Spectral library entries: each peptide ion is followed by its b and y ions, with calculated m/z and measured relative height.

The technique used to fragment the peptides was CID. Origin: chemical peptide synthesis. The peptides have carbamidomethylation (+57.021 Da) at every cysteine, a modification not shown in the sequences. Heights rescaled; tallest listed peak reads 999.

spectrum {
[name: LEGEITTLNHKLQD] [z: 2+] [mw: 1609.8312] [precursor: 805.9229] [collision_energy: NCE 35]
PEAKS
m/z=243.134 | I=30 | label=b2 / m/z=262.103 | I=50 | label=y2 / m/z=300.155 | I=70 | label=b3 / m/z=375.187 | I=80 | label=y3 / m/z=429.198 | I=140 | label=b4 / m/z=434.238 | I=20 | label=y7^2+ / m/z=484.762 | I=20 | label=y8^2+ / m/z=503.282 | I=190 | label=y4
m/z=535.285 | I=60 | label=y9^2+ / m/z=542.282 | I=80 | label=b5 / m/z=591.828 | I=160 | label=y10^2+ / m/z=618.833 | I=50 | label=b11^2+ / m/z=640.341 | I=170 | label=y5 / m/z=643.330 | I=50 | label=b6 / m/z=656.349 | I=70 | label=y11^2+ / m/z=675.375 | I=230 | label=b12^2+
m/z=684.859 | I=859 | label=y12^2+ / m/z=739.404 | I=999 | label=b13^2+ / m/z=744.377 | I=80 | label=b7 / m/z=749.381 | I=180 | label=y13^2+ / m/z=754.384 | I=380 | label=y6 / m/z=857.461 | I=90 | label=b8 / m/z=867.468 | I=220 | label=y7 / m/z=968.516 | I=310 | label=y8
m/z=971.504 | I=50 | label=b9 / m/z=1069.564 | I=539 | label=y9 / m/z=1108.563 | I=130 | label=b10 / m/z=1182.648 | I=160 | label=y10 / m/z=1236.658 | I=260 | label=b11 / m/z=1311.690 | I=10 | label=y11 / m/z=1349.742 | I=170 | label=b12 / m/z=1368.712 | I=50 | label=y12
}

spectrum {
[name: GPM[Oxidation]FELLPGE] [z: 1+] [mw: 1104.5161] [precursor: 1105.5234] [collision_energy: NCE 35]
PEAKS
m/z=415.219 | I=10 | label=y4 / m/z=578.228 | I=40 | label=b5 / m/z=691.312 | I=130 | label=b6 / m/z=804.396 | I=999 | label=b7 / m/z=901.449 | I=30 | label=b8 / m/z=958.470 | I=40 | label=b9 / m/z=1048.502 | I=10 | label=y9
}

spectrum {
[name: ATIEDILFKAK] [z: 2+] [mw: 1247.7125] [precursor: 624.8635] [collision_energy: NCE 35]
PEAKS
m/z=218.150 | I=160 | label=y2 / m/z=286.176 | I=20 | label=b3 / m/z=346.245 | I=180 | label=y3 / m/z=415.219 | I=70 | label=b4 / m/z=417.758 | I=30 | label=y7^2+ / m/z=482.279 | I=80 | label=y8^2+ / m/z=493.313 | I=390 | label=y4 / m/z=530.246 | I=170 | label=b5
m/z=538.821 | I=999 | label=y9^2+ / m/z=551.811 | I=50 | label=b10^2+ / m/z=589.345 | I=250 | label=y10^2+ / m/z=606.397 | I=599 | label=y5 / m/z=643.330 | I=100 | label=b6 / m/z=719.481 | I=320 | label=y6 / m/z=756.414 | I=110 | label=b7 / m/z=834.508 | I=589 | label=y7
m/z=903.482 | I=80 | label=b8 / m/z=963.551 | I=519 | label=y8 / m/z=1031.577 | I=30 | label=b9 / m/z=1076.635 | I=180 | label=y9 / m/z=1102.614 | I=170 | label=b10
}

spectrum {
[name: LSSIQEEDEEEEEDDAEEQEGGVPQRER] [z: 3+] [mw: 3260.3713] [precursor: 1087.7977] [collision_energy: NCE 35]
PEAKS
m/z=343.191 | I=60 | label=y5^2+ / m/z=401.239 | I=20 | label=b4 / m/z=449.746 | I=30 | label=y8^2+ / m/z=514.268 | I=20 | label=y9^2+ / m/z=529.298 | I=30 | label=b5 / m/z=578.297 | I=40 | label=y10^2+ / m/z=588.321 | I=20 | label=y4 / m/z=642.818 | I=130 | label=y11^2+
m/z=658.341 | I=30 | label=b6 / m/z=685.374 | I=30 | label=y5 / m/z=707.339 | I=90 | label=y12^2+ / m/z=742.858 | I=180 | label=y13^2+ / m/z=787.383 | I=20 | label=b7 / m/z=800.372 | I=170 | label=y14^2+ / m/z=841.464 | I=30 | label=y7 / m/z=857.885 | I=150 | label=y15^2+
m/z=898.485 | I=30 | label=y8 / m/z=902.410 | I=50 | label=b8 / m/z=922.406 | I=150 | label=y16^2+ / m/z=986.928 | I=180 | label=y17^2+ / m/z=1031.453 | I=40 | label=b9 / m/z=1051.449 | I=350 | label=y18^2+ / m/z=1115.970 | I=260 | label=y19^2+ / m/z=1155.587 | I=10 | label=y10
m/z=1160.495 | I=10 | label=b10 / m/z=1180.491 | I=290 | label=y20^2+ / m/z=1238.005 | I=529 | label=y21^2+ / m/z=1284.629 | I=30 | label=y11 / m/z=1289.538 | I=10 | label=b11 / m/z=1302.526 | I=659 | label=y22^2+ / m/z=1367.047 | I=999 | label=y23^2+ / m/z=1413.672 | I=80 | label=y12
m/z=1418.581 | I=10 | label=b12 / m/z=1431.077 | I=579 | label=y24^2+ / m/z=1479.616 | I=20 | label=b26^2+ / m/z=1484.709 | I=30 | label=y13 / m/z=1487.619 | I=100 | label=y25^2+ / m/z=1531.135 | I=190 | label=y26^2+ / m/z=1547.623 | I=10 | label=b13 / m/z=1574.651 | I=50 | label=y27^2+
m/z=1599.736 | I=10 | label=y14 / m/z=1662.650 | I=10 | label=b14 / m/z=1777.677 | I=20 | label=b15
}

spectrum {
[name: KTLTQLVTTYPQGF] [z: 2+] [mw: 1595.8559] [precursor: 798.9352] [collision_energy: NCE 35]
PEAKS
m/z=351.166 | I=10 | label=y3 / m/z=448.219 | I=909 | label=y4 / m/z=572.340 | I=30 | label=b5 / m/z=611.282 | I=370 | label=y5 / m/z=685.424 | I=90 | label=b6 / m/z=687.885 | I=40 | label=b12^2+ / m/z=712.330 | I=90 | label=y6 / m/z=716.396 | I=100 | label=b13^2+
m/z=784.493 | I=739 | label=b7 / m/z=813.378 | I=320 | label=y7 / m/z=885.540 | I=150 | label=b8 / m/z=912.446 | I=90 | label=y8 / m/z=986.588 | I=320 | label=b9 / m/z=1025.530 | I=50 | label=y9 / m/z=1149.651 | I=999 | label=b10 / m/z=1153.589 | I=20 | label=y10
m/z=1246.704 | I=20 | label=b11 / m/z=1254.636 | I=20 | label=y11
}

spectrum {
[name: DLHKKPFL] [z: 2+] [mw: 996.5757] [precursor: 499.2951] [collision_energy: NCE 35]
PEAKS
m/z=229.118 | I=42 | label=b2 / m/z=279.170 | I=31 | label=y2 / m/z=366.177 | I=146 | label=b3 / m/z=376.223 | I=281 | label=y3 / m/z=385.240 | I=999 | label=y6^2+ / m/z=433.748 | I=510 | label=b7^2+ / m/z=441.782 | I=406 | label=y7^2+ / m/z=494.272 | I=21 | label=b4
m/z=504.318 | I=31 | label=y4 / m/z=622.367 | I=73 | label=b5 / m/z=632.413 | I=219 | label=y5 / m/z=719.420 | I=21 | label=b6 / m/z=769.472 | I=83 | label=y6 / m/z=866.488 | I=21 | label=b7
}